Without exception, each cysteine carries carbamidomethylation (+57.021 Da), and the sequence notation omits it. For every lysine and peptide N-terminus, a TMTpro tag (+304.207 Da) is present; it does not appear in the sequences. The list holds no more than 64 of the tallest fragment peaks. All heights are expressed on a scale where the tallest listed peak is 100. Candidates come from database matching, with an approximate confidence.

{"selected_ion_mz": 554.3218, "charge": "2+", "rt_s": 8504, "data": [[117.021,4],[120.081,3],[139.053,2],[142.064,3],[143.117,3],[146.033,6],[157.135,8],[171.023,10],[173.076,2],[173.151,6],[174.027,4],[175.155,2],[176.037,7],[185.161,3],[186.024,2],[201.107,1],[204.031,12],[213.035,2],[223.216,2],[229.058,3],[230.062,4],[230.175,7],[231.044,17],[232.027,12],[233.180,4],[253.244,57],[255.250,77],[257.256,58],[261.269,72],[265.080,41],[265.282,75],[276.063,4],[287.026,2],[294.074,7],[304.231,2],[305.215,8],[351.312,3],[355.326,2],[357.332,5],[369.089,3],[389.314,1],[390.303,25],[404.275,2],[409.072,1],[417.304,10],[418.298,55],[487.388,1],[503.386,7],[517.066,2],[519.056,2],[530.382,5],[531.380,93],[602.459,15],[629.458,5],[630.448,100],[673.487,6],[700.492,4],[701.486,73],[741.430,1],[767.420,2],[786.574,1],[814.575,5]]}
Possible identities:
1. ILVALCD, very likely
PTMs: only the fixed ones
Elemental formula: C43[13C]7H87N9[15N]2O14S
Theoretical neutral mass: 1106.6330 Da
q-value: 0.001
Source protein: Annexin (Anxa1, G3I5L3)
Protein's organism: Cricetulus griseus
Neutral mass: 1106.629 Da
Termini: one end was not made by the enzyme
Stretches of unproven order: C6-D7
Explained peaks: {"y2": 294.074, "b1": 418.298, "b2": 531.380, "b3": 630.448, "b4": 701.486, "b5": 814.575, "y2-H2O": 276.063, "a1": 390.303, "a2": 503.386, "a3": 602.459, "a4": 673.487, "a5": 786.574, "cleaved tag": 305.215}

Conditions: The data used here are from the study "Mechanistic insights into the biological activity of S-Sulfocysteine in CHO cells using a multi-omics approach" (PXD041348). Sample source (organism): Cricetulus griseus. Protein cleavage by trypsin. The mass spectrometer used for acquisition was timsTOF Pro.